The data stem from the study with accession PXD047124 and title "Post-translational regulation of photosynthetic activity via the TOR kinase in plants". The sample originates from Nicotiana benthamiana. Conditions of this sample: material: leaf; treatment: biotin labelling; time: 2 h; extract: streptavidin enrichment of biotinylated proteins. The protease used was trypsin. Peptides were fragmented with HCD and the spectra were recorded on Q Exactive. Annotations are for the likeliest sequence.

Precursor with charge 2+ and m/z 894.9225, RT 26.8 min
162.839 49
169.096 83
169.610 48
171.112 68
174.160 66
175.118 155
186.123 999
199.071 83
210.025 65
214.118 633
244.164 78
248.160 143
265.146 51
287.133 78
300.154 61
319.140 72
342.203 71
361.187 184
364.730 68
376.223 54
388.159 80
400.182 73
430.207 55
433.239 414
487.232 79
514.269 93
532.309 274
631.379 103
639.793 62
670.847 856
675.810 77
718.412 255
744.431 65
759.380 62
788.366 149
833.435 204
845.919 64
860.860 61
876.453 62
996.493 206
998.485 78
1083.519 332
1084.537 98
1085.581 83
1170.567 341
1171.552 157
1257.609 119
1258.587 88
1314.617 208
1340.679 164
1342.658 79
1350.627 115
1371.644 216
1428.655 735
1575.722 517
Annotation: 186.123 = a(2)+ | 1428.655 = y(15)+ | 214.118 = b(2)+ | 1575.722 = y(16)+ | 433.239 = y(4)+ | 1170.567 = y(11)+ | 1083.519 = y(10)+ | 532.309 = y(5)+ | 718.412 = y(7)+ | 1371.644 = y(14)+ | 1314.617 = y(13)+ | 996.493 = y(9)+ | 833.435 = y(8)+ | 361.187 = b(3)+ | 788.366 = y(16)++ | 248.160 = y(2)+ | 1257.609 = y(12)+ | 631.379 = y(6)+ | 287.133 = int. GQT | 319.140 = int. FGGG | 376.223 = y(3)+
Proposed peptides: {"NVFGGGSSSYDSVVGQTK": 0.99}
PTMs: none
Formula: C76H117N21O29
Monoisotopic mass: 1787.8326 Da
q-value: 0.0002
Precursor neutral mass: 1787.830 Da
Residues the ladder does not order: N1-V2, T17-K18